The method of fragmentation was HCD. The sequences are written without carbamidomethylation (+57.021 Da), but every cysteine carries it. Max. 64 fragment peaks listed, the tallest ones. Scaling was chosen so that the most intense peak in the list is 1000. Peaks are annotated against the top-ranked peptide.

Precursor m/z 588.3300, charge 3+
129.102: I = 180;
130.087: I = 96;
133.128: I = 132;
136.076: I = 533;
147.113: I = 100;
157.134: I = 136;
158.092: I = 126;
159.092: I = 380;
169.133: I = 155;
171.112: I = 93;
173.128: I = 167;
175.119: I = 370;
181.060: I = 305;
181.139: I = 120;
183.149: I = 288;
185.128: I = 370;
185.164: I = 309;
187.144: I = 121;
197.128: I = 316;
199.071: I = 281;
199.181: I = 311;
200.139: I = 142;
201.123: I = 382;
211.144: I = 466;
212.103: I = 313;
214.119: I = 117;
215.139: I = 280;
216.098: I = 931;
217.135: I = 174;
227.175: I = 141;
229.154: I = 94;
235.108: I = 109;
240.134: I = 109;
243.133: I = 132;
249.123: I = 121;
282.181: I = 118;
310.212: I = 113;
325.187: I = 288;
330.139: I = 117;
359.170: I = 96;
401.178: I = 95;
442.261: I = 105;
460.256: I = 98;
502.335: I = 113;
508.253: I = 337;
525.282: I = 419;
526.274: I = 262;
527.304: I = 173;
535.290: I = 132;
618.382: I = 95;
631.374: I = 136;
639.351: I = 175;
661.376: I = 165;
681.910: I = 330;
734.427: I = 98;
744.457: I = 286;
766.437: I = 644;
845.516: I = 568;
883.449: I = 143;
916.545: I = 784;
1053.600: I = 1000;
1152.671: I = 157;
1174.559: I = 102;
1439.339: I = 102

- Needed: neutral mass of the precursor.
  Mass (neutral) 1761.968 Da, computed as (m/z − 1.00728) × 3.

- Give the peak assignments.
    175.119 y1 +R
  502.335 y4 +TLL
  631.374 y5 +E
  744.457 y6 +L
  845.516 y7 +T
  916.545 y8 +A
  1053.600 y9 +H
  527.304 y9++
  1152.671 y10 +V
  681.910 y12++ +PL
  216.098 b2 +SQ
  330.139 b3 +N
  401.178 b4 +A
  158.092 y1-NH3
  199.071 b2-NH3
  282.181 internal APL
  310.212 internal PLV

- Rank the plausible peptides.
  SQNAPLVHATLETLLR
Est. probability: 0.99
Other possibilities: none

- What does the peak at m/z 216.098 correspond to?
  The annotation at m/z 216.098 is b2, which stands for the first 2 residues (SQ), charge 1+.

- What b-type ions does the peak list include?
  b2, b3 and b4.

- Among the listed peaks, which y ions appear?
  y1, y4, y5, y6, y7, y8, y9, y10 and y12.